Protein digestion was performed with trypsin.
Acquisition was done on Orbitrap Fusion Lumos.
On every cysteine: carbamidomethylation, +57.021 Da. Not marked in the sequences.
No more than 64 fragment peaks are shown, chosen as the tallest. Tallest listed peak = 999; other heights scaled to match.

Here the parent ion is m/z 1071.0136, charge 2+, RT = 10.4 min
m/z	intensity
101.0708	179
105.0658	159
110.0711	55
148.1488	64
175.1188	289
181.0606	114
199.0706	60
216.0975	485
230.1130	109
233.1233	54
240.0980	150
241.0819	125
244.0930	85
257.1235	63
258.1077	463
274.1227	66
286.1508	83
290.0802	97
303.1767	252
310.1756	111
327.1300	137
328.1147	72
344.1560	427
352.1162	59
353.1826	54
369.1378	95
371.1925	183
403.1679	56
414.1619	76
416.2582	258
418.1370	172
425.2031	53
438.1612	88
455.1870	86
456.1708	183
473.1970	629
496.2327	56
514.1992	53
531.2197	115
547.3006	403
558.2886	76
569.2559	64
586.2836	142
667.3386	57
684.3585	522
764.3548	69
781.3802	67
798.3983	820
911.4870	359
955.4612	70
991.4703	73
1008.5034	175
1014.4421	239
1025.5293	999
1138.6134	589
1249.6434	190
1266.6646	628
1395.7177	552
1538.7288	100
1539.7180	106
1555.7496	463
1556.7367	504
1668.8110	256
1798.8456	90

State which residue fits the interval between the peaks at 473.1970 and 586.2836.
The spacing comes out at 113.0866. That corresponds to leucine or isoleucine (L/I), residue mass 113.0841.

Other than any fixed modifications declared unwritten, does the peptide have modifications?
The answer is no.

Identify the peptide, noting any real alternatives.
SQQEICEQLNINHMIQR (0.99)

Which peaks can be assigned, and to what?
175.1188	y1+
303.1767	y2+
416.2582	y3+
547.3006	y4+
684.3585	y5+
798.3983	y6+
911.4870	y7+
1025.5293	y8+
1138.6134	y9+
1266.6646	y10+
1395.7177	y11+
1555.7496	y12+
1668.8110	y13+
216.0975	b2+
344.1560	b3+
473.1970	b4+
586.2836	b5+
286.1508	y2-NH3+
667.3386	y5-NH3+
781.3802	y6-NH3+
1008.5034	y8-NH3+
1249.6434	y10-NH3+
1538.7288	y12-NH3+
199.0706	b2-NH3+
327.1300	b3-NH3+
455.1870	b4-H2O+
456.1708	b4-NH3+
569.2559	b5-NH3+
558.2886	a5+
230.1130	int(QE-CO)
240.0980	int(QE-H2O)
257.1235	int(QQ)
258.1077	int(QE)
274.1227	int(IC)
290.0802	int(CE)
353.1826	int(QEI-H2O)
371.1925	int(QEI)
418.1370	int(CEQ)
496.2327	int(INHM)
531.2197	int(QEIC)
101.0708	imm(Q)
110.0711	imm(H)